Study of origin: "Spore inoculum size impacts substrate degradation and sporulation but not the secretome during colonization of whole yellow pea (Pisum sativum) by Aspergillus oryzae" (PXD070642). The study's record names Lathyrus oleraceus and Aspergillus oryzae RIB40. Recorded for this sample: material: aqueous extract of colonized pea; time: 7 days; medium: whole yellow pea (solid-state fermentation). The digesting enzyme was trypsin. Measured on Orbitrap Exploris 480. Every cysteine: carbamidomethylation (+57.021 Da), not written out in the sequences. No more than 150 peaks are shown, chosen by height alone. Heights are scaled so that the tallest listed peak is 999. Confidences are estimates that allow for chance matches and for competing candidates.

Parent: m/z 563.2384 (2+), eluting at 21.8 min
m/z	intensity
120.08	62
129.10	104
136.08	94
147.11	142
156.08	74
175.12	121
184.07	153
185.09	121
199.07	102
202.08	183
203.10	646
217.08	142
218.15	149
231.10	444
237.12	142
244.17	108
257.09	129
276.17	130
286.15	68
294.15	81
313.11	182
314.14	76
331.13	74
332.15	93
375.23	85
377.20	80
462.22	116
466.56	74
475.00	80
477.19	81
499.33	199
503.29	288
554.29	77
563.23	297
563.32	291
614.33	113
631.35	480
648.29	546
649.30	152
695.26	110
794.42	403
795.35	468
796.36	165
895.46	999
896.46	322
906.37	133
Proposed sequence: GGSEFGEDEAK
Probability: 99%
Not ruled out: none in contention
Chemical formula: C46H68N12O21 | Mass error: +0.0 ppm | Matched intensity: 27% | Bonds covered: 6 of 10 | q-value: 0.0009 | Species: Aspergillus oryzae | Specificity: one end was not made by the enzyme
Peak identities: 147.11 -> y1 | 218.15 -> y2 | 462.22 -> y4 | 648.29 -> y6 | 795.35 -> y7 | 202.08 -> b3 | 331.13 -> b4 | 129.10 -> y1-H2O | 906.37 -> y8-H2O | 184.07 -> b3-H2O | 313.11 -> b4-H2O | 120.08 -> Imm-F | 796.36 -> y7 13C